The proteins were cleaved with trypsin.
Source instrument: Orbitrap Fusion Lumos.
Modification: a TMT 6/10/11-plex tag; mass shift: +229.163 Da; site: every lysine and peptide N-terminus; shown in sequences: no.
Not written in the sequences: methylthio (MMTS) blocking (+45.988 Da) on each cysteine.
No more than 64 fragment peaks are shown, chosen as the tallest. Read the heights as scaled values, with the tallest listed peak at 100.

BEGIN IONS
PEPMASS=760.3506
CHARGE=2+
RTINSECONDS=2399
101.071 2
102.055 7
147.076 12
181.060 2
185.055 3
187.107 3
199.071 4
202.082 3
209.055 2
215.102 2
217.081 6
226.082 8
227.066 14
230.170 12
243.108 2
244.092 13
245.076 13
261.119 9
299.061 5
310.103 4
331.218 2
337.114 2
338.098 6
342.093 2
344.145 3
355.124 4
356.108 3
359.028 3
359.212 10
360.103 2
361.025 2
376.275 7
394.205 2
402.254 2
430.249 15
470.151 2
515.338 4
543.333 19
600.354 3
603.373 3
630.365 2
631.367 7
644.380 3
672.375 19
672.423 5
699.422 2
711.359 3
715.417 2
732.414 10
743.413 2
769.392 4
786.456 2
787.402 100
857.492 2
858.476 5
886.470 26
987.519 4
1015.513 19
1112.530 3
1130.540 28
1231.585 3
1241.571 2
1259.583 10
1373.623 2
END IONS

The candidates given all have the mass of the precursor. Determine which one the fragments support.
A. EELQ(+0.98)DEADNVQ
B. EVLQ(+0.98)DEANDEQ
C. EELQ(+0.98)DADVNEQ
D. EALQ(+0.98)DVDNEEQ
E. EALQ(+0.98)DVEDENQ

E.

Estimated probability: 99%
Annotation: 147.076 is y1 +Q | 261.119 is y2 +N | 359.212 is b1 +E | 430.249 is b2 +A | 543.333 is b3 +L | 672.375 is b4 +Q(+0.98) | 787.402 is b5 +D | 886.470 is b6 +V | 1015.513 is b7 +E | 1130.540 is b8 +D | 1259.583 is b9 +E | 1373.623 is b10 +N | 243.108 is y2-H2O | 244.092 is y2-NH3 | 769.392 is b5-H2O | 1112.530 is b8-H2O | 1241.571 is b9-H2O | 331.218 is a1 | 402.254 is a2 | 515.338 is a3 | 644.380 is a4 | 858.476 is a6 | 987.519 is a7 | 1231.585 is a9 | 187.107 is int(DV-CO) | 215.102 is int(DV) | 217.081 is int(Q(+0.98)D-CO) | 245.076 is int(Q(+0.98)D) | 344.145 is int(Q(+0.98)DV) | 101.071 is immonium Q | 102.055 is immonium E | 230.170 is whole tag